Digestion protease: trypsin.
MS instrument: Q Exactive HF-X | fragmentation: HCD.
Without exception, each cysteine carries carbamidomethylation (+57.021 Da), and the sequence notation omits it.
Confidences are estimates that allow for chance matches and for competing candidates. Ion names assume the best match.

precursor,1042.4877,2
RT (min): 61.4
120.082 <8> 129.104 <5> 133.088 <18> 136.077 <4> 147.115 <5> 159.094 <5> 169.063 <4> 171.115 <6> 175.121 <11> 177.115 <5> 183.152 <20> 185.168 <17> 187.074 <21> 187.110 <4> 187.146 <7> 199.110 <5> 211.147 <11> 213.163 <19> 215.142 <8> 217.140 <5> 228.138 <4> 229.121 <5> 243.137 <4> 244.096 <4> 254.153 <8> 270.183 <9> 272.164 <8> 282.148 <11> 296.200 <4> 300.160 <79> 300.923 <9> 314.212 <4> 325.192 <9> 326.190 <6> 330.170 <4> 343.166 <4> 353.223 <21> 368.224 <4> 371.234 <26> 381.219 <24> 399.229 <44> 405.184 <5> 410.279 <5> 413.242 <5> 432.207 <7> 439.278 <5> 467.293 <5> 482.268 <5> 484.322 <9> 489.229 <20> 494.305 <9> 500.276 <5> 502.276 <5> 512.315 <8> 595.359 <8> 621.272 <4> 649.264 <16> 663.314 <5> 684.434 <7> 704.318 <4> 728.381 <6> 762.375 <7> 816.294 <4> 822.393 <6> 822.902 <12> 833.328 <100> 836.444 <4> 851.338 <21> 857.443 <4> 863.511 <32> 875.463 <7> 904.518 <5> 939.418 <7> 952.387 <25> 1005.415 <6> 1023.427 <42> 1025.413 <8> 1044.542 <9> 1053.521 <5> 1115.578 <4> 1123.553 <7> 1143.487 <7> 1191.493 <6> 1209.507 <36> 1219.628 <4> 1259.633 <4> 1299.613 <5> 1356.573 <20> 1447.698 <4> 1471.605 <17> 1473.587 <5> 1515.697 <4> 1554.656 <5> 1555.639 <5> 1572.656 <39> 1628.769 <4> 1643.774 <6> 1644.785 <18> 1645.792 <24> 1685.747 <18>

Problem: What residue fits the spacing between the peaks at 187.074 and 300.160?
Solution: The difference is 113.086, which corresponds to leucine or isoleucine (L/I), residue mass 113.084.

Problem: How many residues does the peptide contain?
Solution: Peptide length = 17 residues.

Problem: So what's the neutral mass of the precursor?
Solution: From (m/z − 1.00728) × 2 we get 2082.961 Da.

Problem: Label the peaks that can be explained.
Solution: 175.121 y1 | 432.207 y3 | 489.229 y4 | 649.264 y5 | 851.338 y6 | 952.387 y7 | 1023.427 y8 | 1209.507 y9 | 1356.573 y10 | 1471.605 y11 | 1572.656 y12 | 1685.747 y13 | 187.074 b2 | 300.160 b3 | 399.229 b4 | 512.315 b5 | 875.463 b8 | 1005.415 y8-H2O | 1191.493 y9-H2O | 1554.656 y12-H2O | 1555.639 y12-NH3 | 169.063 b2-H2O | 282.148 b3-H2O | 381.219 b4-H2O | 494.305 b5-H2O | 595.359 b6-H2O | 857.443 b8-H2O | 272.164 a3 | 371.234 a4 | 484.322 a5 | 171.115 int(GL) | 185.168 int(LV-CO) | 187.146 int(IT-CO) | 213.163 int(LV) | 215.142 int(IT) | 270.183 int(GLV) | 296.200 int(VIT-H2O) | 314.212 int(VIT) | 330.170 int(ITD) | 120.082 imm. F | 159.094 imm. W

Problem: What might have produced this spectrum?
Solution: EGLVITDFWATW(ox)CGPCR - very likely, 90%

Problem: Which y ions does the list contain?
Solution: y1, y3, y4, y5, y6, y7, y8, y9, y10, y11, y12 and y13.

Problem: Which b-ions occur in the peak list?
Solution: b2, b3, b4, b5 and b8.

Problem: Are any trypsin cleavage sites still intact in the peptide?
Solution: None were missed.